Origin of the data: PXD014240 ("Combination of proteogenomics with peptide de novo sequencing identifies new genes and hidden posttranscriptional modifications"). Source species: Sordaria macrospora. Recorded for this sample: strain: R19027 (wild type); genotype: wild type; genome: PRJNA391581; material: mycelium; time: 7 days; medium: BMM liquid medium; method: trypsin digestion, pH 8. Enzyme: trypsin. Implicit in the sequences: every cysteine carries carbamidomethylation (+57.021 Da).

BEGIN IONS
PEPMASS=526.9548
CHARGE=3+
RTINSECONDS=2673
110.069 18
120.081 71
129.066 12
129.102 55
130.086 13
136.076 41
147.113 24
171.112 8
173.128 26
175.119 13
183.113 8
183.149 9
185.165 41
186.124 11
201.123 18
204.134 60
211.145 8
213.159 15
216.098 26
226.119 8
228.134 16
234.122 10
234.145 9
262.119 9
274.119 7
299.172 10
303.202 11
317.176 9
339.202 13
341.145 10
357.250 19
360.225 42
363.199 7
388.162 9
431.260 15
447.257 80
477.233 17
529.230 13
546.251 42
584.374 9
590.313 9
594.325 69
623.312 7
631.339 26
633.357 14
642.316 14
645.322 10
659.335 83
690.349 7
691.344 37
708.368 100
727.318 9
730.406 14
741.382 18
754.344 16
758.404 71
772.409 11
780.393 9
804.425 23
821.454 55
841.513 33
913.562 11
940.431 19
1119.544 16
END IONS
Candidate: TNSKDIVLNFSGVGK (0.98)
PTMs: none
Elemental formula: C69H115N19O23
Calculated monoisotopic mass: 1577.8413 Da
Precursor mass error: +0.8 ppm
Intensity explained: 68%
Cleavages seen: 11 of 14
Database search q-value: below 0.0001
From protein: ATP synthase subunit gamma (SMACR_04615, A0A8S9A2K9)
Protein's organism: Sordaria macrospora
Stretches of unproven order: T1-N2, S3-D5
Annotated peaks:
  120.081 F immonium
  129.102 y1-H2O
  130.086 y1-NH3
  147.113 y1
  185.165 int. IV-CO
  186.124 y2-H2O
  204.134 y2
  213.159 int. IV
  216.098 b2
  228.134 int. LN
  234.122 int. NF-CO
  262.119 int. NF
  303.202 y3
  360.225 y4
  447.257 y5
  529.230 b5-NH3
  546.251 b5
  594.325 y6
  631.339 a6
  659.335 b6
  691.344 y7-NH3
  708.368 y7
  730.406 y14-H2O++
  741.382 b7-NH3
  758.404 b7
  804.425 y8-NH3
  821.454 y8